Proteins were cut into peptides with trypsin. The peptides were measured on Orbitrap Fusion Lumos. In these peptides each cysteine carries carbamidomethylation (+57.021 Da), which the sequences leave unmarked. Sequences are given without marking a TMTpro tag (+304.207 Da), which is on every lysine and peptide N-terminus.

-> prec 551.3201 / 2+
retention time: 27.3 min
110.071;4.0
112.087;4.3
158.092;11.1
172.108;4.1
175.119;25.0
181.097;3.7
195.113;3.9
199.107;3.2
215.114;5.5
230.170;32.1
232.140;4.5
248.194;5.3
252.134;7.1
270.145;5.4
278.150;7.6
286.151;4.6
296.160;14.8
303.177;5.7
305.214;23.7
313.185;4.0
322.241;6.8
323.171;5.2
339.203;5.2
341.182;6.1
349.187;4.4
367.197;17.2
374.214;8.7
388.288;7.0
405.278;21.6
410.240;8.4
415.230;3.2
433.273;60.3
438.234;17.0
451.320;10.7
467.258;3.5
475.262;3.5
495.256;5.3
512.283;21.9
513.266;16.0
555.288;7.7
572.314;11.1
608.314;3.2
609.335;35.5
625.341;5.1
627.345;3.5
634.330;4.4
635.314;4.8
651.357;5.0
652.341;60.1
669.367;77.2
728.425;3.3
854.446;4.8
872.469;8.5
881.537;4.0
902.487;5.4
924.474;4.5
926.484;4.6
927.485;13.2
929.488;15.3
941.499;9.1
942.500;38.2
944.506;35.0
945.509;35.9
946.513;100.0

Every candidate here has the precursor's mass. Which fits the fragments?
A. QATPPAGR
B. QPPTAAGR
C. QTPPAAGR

B. Per candidate, the matched b and y ions number 5 for A, 9 for B and 7 for C.

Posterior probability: 99%
Peak annotations:
mz,ion
112.09,immonium R-NH3
158.09,y1-NH3+
175.12,y1+
215.11,y2-NH3+
232.14,y2+
252.13,internal PTA-H2O
270.15,internal PTA
278.15,y6-NH3++
286.15,y3-NH3+
296.16,internal PPT
303.18,y3+
305.21,intact tag
341.18,internal PTAA
367.20,internal PPTA
374.21,y4+
405.28,a1+
433.27,b1+
438.23,internal PPTAA
475.26,y5+
495.26,internal PPTAAG
555.29,y6-NH3+
572.31,y6+
651.36,y7-H2O+
652.34,y7-NH3+
669.37,y7+
728.43,b4+